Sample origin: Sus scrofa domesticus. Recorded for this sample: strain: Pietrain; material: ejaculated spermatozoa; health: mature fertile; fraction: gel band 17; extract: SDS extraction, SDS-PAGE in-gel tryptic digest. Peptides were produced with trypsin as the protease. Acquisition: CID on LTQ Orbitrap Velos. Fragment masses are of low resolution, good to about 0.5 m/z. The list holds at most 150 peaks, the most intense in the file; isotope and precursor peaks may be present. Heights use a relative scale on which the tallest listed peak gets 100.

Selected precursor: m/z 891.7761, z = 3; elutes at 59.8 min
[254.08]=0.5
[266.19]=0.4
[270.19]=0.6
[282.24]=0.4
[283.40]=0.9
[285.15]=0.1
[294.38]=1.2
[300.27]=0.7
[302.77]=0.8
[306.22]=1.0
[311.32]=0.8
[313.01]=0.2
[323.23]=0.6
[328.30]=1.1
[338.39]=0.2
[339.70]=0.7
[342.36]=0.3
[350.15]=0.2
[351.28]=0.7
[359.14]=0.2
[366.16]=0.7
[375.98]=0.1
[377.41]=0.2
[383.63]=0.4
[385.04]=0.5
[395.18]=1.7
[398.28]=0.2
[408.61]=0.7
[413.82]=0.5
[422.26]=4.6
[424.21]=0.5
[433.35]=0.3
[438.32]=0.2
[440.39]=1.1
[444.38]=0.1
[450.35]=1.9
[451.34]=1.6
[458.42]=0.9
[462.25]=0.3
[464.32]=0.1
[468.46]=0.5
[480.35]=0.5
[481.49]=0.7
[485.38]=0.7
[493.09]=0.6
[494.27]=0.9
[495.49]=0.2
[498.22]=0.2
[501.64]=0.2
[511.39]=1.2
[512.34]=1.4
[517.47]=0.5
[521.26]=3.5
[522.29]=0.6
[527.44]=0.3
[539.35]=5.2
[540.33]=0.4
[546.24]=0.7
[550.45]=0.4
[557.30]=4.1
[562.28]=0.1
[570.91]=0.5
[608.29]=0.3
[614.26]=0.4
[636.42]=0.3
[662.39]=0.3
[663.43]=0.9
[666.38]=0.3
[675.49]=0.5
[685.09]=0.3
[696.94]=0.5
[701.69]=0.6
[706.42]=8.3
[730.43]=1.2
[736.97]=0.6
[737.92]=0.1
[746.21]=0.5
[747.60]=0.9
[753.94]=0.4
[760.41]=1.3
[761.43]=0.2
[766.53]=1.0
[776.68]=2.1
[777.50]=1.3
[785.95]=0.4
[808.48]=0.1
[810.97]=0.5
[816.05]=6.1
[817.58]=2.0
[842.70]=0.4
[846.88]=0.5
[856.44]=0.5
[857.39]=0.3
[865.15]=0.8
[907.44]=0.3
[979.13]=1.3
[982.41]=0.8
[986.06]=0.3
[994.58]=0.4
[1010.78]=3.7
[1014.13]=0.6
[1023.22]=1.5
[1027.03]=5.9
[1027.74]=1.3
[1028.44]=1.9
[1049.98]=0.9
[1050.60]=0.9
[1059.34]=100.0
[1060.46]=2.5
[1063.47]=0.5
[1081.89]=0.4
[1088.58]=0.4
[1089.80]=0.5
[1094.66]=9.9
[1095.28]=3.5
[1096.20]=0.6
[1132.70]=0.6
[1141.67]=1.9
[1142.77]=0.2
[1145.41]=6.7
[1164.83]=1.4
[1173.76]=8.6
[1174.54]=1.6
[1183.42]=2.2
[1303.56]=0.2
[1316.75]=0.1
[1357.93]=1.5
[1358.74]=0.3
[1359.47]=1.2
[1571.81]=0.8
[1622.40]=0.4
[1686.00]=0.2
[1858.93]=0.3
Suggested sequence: EVVGTAPGPVFM[Oxidation]DSENLVQVRPC[Carbamidomethyl]R (confidence 90%)
Mass error: +0.5 ppm; Backbone bonds with an ion: 5 of 23; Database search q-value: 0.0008; Order not fixed by the main ion series: E1-V2, P7-R24
Interpreted peaks: 539.35 [b(6)-H2O]; 540.33 [b(6)-H2O iso1]; 557.30 [b(6)]; 706.42 [y(18)+++]; 816.05 [y(22)+++]; 1059.34 [y(18)++]; 1094.66 [y(19)++]; 1145.41 [y(20)++]; 1173.76 [y(21)++]; 1183.42 [b(12)-H2O]